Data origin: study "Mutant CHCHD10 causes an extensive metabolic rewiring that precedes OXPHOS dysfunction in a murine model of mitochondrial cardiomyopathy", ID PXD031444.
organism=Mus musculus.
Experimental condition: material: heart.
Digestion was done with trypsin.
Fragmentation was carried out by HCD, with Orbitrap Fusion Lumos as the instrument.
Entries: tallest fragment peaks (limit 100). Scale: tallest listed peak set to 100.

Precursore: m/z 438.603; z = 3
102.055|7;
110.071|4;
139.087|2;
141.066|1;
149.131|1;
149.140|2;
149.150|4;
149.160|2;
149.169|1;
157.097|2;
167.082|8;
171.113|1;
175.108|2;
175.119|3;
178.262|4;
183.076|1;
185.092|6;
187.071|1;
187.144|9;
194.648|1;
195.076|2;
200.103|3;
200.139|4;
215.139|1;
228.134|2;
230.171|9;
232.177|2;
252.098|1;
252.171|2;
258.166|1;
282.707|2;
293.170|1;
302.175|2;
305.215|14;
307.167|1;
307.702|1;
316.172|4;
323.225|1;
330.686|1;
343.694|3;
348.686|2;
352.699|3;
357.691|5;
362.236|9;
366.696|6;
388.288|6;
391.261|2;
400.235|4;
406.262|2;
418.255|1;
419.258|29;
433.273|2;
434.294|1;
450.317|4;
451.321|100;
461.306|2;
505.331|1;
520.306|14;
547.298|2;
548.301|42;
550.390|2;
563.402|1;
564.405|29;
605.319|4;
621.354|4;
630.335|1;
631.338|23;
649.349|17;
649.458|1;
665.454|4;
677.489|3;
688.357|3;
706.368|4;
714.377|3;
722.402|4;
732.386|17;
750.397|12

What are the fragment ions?
102.055: Imm-E
187.071: int GE
187.144: int TL-CO
215.139: int TL
282.707: y2++
305.215: cleaved tag
362.236: b1
391.261: a2
419.258: b2
434.294: y1-NH3
451.321: y1
520.306: a3
548.301: b3
564.405: y2
621.354: a4
631.338: b4-H2O
649.349: b4
665.454: y3
722.402: a5
732.386: b5-H2O
750.397: b5

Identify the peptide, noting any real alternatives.
1) [+304.2071]-GGETTLK[+304.2071] 0.98

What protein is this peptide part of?
Protein NDRG2 (Ndrg2, Q9QYG0), residues 248 to 254.

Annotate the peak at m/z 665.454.
The signal at m/z 665.454 corresponds to y3, namely the last 3 residues (TLK), charge 1+.

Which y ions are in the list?
y1, y2 and y3.